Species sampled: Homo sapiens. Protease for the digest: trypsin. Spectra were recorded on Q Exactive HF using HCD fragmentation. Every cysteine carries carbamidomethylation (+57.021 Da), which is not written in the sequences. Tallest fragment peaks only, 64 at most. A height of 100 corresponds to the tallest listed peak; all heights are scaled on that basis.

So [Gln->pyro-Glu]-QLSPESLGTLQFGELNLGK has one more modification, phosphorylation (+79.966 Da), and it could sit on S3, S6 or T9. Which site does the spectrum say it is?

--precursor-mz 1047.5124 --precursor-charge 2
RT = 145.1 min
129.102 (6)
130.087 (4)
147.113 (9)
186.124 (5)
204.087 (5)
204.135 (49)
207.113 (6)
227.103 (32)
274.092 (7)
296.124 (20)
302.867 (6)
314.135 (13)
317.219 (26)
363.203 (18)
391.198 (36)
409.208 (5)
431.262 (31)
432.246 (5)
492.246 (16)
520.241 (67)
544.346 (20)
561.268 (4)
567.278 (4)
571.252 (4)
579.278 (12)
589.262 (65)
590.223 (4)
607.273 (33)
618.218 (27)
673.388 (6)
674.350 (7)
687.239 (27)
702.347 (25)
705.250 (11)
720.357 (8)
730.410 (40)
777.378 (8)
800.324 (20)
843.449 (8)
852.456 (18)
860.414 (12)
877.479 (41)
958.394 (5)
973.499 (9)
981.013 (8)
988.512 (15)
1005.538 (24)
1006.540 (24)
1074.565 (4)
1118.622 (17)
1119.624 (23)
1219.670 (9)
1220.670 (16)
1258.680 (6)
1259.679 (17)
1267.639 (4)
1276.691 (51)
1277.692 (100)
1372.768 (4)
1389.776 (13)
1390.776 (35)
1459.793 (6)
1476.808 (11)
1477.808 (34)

S3 carries the modification: [Gln->pyro-Glu]-QLS[Phospho]PESLGTLQFGELNLGK. Compatible with b5 at 618.218 and y14 at 1476.808: S3. Not compatible: S6. Modification at S3 explains b5 at 618.218, y12 at 1276.691 and y13 at 1389.776; modification at T9 does not.

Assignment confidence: 0.99
Fragment ions: 520.241 = b5-H3PO4, 1276.691 = y12, 204.135 = y2, 877.479 = y8, 730.410 = y7, 391.198 = b4-H3PO4, 607.273 = b6-H3PO4, 227.103 = int(PE), 431.262 = y4, 687.239 = b6-H2O, 618.218 = b5, 317.219 = y3, 1006.540 = y9 isotope, 1005.538 = y9, 1119.624 = y10 isotope, 800.324 = b7-H2O, 296.124 = int(PES-H2O), 544.346 = y5, 1118.622 = y10, 988.512 = y9-NH3, 314.135 = int(PES), 1389.776 = y13, 705.250 = b6, 1476.808 = y14, 1219.670 = y11, 147.113 = y1, 777.378 = b8-H3PO4, 843.449 = y16-NH3^2, 720.357 = b7-H3PO4, 129.102 = y1-H2O, 1459.793 = y14-NH3, 673.388 = y6, 1258.680 = y12-H2O, 207.113 = b2-H2O, 186.124 = y2-H2O, 958.394 = b9-H2O, 130.087 = y1-NH3, 590.223 = a5